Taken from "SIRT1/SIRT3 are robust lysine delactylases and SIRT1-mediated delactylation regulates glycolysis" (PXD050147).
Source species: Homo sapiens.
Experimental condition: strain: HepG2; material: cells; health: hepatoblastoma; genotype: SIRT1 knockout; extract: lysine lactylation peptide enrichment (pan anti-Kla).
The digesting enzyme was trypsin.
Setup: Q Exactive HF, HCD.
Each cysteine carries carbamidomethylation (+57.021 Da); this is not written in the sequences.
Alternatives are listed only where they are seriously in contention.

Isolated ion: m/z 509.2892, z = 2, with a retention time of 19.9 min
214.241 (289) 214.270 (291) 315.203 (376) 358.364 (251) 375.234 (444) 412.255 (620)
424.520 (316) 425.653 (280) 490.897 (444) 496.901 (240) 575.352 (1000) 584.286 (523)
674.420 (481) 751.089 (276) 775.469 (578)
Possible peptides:
* GGQTVK[Lactyl]SLR - high, 90%
Formula: C42H76N14O15 | Monoisotopic mass: 1016.5615 Da | Share of listed intensity explained: 39% | Bond coverage: 4 of 8 | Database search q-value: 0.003 | Species: Homo sapiens | Measured neutral mass: 1016.564 Da | Residues the ladder does not order: G1-Q3, S7-R9
Fragment ions:
375.234: y3
575.352: y4
674.420: y5
775.469: y6